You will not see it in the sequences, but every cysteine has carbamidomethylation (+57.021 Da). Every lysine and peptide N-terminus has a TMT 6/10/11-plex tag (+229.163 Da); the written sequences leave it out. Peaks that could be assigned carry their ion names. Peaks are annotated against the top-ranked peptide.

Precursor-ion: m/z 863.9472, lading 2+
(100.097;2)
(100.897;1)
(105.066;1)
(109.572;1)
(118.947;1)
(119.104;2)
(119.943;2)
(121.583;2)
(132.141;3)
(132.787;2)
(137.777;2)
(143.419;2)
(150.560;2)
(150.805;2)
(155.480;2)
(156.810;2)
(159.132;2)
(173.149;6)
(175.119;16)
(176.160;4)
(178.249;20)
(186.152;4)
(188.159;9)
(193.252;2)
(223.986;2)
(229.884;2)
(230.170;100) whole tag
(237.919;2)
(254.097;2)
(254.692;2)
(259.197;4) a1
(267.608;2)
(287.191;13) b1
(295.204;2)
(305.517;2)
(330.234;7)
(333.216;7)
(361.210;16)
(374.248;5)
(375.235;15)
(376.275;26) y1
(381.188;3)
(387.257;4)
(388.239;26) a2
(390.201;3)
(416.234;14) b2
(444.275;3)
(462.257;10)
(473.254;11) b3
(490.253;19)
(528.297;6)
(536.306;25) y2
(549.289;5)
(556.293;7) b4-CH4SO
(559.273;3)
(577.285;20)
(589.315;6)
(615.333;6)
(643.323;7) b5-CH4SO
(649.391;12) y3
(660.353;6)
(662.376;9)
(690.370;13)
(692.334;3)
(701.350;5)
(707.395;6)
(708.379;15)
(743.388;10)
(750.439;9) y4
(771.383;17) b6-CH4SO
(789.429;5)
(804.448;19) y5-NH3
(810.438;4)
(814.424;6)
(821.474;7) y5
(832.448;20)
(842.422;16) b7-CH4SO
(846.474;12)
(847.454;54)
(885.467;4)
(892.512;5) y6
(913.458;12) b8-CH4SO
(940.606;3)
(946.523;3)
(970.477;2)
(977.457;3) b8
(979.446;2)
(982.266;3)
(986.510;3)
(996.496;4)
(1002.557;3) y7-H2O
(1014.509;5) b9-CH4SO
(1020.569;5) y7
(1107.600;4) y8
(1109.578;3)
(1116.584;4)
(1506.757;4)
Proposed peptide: GEGM[Oxidation]SQAATICK, probability 99%
Calculated mass: 1725.8795 Da; Precursor error: +0.2 ppm; Explained intensity: 44%; Bonds covered: 11 of 11; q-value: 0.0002; From protein: Fumarylacetoacetase (FAH, P16930); Location: 305-316; Protein's organism: Homo sapiens; Neutral mass: 1725.880 Da

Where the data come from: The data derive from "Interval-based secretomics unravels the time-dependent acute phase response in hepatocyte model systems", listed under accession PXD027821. The sample comes from Homo sapiens. Sample conditions: material: secretome (cell culture supernatant). Protease used: trypsin. The instrument was Q Exactive.